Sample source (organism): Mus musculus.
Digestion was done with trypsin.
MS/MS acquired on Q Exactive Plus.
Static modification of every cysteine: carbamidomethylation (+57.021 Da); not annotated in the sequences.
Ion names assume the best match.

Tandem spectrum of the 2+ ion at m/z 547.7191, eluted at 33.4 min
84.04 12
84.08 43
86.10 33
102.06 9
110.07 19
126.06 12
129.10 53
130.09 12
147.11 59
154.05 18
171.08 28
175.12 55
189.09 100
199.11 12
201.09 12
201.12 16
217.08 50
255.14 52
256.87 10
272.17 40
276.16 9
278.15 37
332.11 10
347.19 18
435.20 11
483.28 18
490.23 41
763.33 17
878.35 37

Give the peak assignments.
y1 = 147.11, y2 = 278.15, y4 = 490.23, y7 = 763.33, y8 = 878.35, b2 = 217.08, b3 = 332.11, y1-H2O = 129.10, y1-NH3 = 130.09, a2 = 189.09, internal TP = 199.11, imm. E-H2O = 84.04, imm. K-NH3 = 84.08, imm. E = 102.06

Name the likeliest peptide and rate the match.
SEDGDTPDMK [0.99]

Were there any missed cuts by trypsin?
Missed cleavages: none.

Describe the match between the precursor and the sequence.
The theoretical m/z is 547.7190, which gives an error of +0.3 ppm.